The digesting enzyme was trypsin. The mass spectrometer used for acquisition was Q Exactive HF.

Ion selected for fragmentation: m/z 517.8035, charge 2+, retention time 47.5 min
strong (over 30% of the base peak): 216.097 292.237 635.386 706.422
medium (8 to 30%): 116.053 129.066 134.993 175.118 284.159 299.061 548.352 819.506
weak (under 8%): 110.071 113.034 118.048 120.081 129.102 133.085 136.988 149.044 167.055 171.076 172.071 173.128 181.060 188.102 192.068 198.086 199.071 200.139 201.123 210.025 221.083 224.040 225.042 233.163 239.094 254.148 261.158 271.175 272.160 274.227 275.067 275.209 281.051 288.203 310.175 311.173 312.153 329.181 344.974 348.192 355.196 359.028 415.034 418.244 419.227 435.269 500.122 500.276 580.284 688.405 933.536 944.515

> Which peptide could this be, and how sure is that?
- TNIASIFIR (secure, 99%)

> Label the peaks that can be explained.
- 706.422: y6
- 216.097: b2
- 635.386: y5
- 819.506: y7
- 175.118: y1
- 548.352: y4
- 329.181: b3
- 435.269: y3
- 188.102: a2
- 120.081: Imm-F
- 199.071: b2-NH3
- 418.244: y3-NH3
- 271.175: y2-NH3
- 198.086: b2-H2O
- 688.405: y6-H2O
- 261.158: internal IF
- 201.123: internal SI
- 419.227: internal ASIF
- 173.128: internal SI-CO
- 254.148: internal IAS-H2O
- 233.163: internal IF-CO
- 348.192: internal SIF
- 312.153: b3-NH3
- 311.173: b3-H2O
- 272.160: internal IAS
- 288.203: y2

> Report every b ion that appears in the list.
b2 and b3.